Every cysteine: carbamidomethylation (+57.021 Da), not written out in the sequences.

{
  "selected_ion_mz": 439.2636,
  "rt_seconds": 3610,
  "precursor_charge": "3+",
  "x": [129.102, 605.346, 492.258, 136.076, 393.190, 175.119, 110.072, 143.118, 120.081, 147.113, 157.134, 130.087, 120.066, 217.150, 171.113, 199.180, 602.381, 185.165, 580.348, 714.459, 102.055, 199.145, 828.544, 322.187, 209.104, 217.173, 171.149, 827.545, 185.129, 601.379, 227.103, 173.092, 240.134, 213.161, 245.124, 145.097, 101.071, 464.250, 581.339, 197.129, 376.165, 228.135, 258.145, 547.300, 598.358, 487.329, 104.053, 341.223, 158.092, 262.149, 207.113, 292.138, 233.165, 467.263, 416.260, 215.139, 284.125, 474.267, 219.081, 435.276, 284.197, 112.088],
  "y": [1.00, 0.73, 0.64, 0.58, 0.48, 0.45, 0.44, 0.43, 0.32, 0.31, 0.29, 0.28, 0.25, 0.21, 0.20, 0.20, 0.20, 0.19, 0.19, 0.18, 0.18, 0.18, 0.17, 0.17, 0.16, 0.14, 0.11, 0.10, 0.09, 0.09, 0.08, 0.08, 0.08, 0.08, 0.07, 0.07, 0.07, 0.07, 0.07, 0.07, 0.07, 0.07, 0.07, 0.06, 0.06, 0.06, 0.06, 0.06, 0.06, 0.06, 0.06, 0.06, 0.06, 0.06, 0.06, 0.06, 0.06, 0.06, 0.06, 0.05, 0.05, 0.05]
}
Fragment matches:
m/z 175.12: y1
m/z 262.15: y2
m/z 393.19: y3
m/z 492.26: y4
m/z 605.35: y5
m/z 416.26: y7 2+
m/z 258.15: b2
m/z 598.36: b5
m/z 158.09: y1-NH3
m/z 245.12: y2-NH3
m/z 376.17: y3-NH3
m/z 240.13: b2-H2O
m/z 467.26: b4-H2O
m/z 580.35: b5-H2O
m/z 581.34: b5-NH3
m/z 102.06: a1
m/z 101.07: Q immonium
m/z 104.05: M immonium
m/z 112.09: R-NH3 immonium
Match: EKVQLILVMSR
P(correct): 0.99
Next best: none
Calculated mass: 1314.7693 Da | Precursor mass error: -0.3 ppm | From protein: ABC transporter ATP-binding protein (IGS65_002335, A0AAX1K3Q0) | Precursor neutral mass: 1314.769 Da | Residues whose order the peaks leave open: E1-K2, V3-Q4

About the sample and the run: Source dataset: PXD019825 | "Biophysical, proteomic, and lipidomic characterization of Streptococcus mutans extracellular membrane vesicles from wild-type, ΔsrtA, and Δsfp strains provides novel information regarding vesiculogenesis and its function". The analysed material came from Streptococcus mutans serotype C. Recorded for this sample: material: cytoplasmic membrane; medium: Terleckyj defined medium; genotype: srtA deletion. The protease used was trypsin. The experiment used Q Exactive HF as its mass spectrometer.